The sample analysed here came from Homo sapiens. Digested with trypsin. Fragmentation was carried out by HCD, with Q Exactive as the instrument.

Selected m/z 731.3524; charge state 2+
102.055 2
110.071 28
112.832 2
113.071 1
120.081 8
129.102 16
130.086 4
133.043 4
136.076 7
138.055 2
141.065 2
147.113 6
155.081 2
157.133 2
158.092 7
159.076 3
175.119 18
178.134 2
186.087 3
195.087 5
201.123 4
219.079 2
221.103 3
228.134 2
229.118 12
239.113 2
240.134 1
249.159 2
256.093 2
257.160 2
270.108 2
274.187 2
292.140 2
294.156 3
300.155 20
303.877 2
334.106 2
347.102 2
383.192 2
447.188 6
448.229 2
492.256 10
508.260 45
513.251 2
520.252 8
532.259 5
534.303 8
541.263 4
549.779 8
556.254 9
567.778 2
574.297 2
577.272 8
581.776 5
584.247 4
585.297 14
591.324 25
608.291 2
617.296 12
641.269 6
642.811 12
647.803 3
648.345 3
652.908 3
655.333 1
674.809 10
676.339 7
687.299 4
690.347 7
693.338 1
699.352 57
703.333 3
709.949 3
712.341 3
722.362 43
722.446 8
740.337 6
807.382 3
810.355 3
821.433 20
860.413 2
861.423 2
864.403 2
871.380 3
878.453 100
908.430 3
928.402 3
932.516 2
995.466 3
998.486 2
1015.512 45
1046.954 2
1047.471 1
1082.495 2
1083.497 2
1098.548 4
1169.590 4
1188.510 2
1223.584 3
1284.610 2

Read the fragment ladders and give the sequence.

Precursor m/z 731.3524, charge 2+, neutral mass 1460.690 Da.

y series from the C-terminal end, starting value H2O + H+ (19.018):
y1 175.119: +156.101 = R
y2 274.187: +99.068 = V
y4 534.303: +260.116 = a gap that may be L/I + M(+15.99), or P + Y (this step gives no order)
y5 591.324: +57.021 = G
y6 722.362: +131.038 = M
y7 821.433: +99.071 = V
y8 878.453: +57.020 = G
y9 1015.512: +137.059 = H
Difference between MH+ and the last y ion: 446.19 = a stretch that the mass alone does not identify

b ladder (N-terminus first), start = proton (1.007):
b2 229.118: +228.111 = a gap that may be D + L/I, or E + V, or M + P (this step gives no order)
b3 300.155: +71.037 = A
b4 447.188: +147.033 = M(+15.99)
b5 584.247: +137.059 = H
b6 641.269: +57.022 = G
b7 740.337: +99.068 = V
b8 871.380: +131.043 = M
b9 928.402: +57.022 = G
b11 1188.510: +260.108 = a gap that may be L/I + M(+15.99), or P + Y (this step gives no order)
Difference between MH+ less water and the last b ion: 255.18 = a gap that may be R + V (this step gives no order)

The steps fix [228.111 Da]AM[Oxidation]HGVMG[260.108 Da]VR, where a mass stands for residues that they leave open.

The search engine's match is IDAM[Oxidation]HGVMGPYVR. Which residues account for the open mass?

228.111 Da is ID, whose residues add up to 228.111.
260.108 Da is PY, whose residues add up to 260.116.
The whole peptide comes to 1460.690 Da, against 1460.690 measured.

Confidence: 99%
Fragment annotation: 175.119 is y1 +R, 274.187 is y2 +V, 534.303 is y4 +PY, 591.324 is y5 +G, 722.362 is y6 +M, 821.433 is y7 +V, 878.453 is y8 +G, 1015.512 is y9 +H, 508.260 is y9^2+, 581.776 is y10^2+ +M[Oxidation], 617.296 is y11^2+ +A, 674.809 is y12^2+ +D, 229.118 is b2 +ID, 300.155 is b3 +A, 447.188 is b4 +M[Oxidation], 584.247 is b5 +H, 641.269 is b6 +G, 740.337 is b7 +V, 871.380 is b8 +M, 928.402 is b9 +G, 1188.510 is b11 +PY, 158.092 is y1-NH3, 257.160 is y2-NH3, 574.297 is y5-NH3, 861.423 is y8-NH3, 998.486 is y9-NH3, 1098.548 is y10-CH4SO, 549.779 is y10-CH4SO^2+, 1169.590 is y11-CH4SO, 585.297 is y11-CH4SO^2+, 1284.610 is y12-CH4SO, 642.811 is y12-CH4SO^2+, 383.192 is b4-CH4SO, 520.252 is b5-CH4SO, 577.272 is b6-CH4SO, 676.339 is b7-CH4SO, 807.382 is b8-CH4SO, 864.403 is b9-CH4SO, 1223.584 is b12-CH4SO, 201.123 is a2, 556.254 is a5, 712.341 is a7, 699.352 is prec-CH4SO^2+, 155.081 is internal-GP, 195.087 is internal-HG, 219.079 is internal-AM[Oxidation], 294.156 is internal-HGV, 334.106 is internal-DAM[Oxidation], 110.071 is immonium H, 136.076 is immonium Y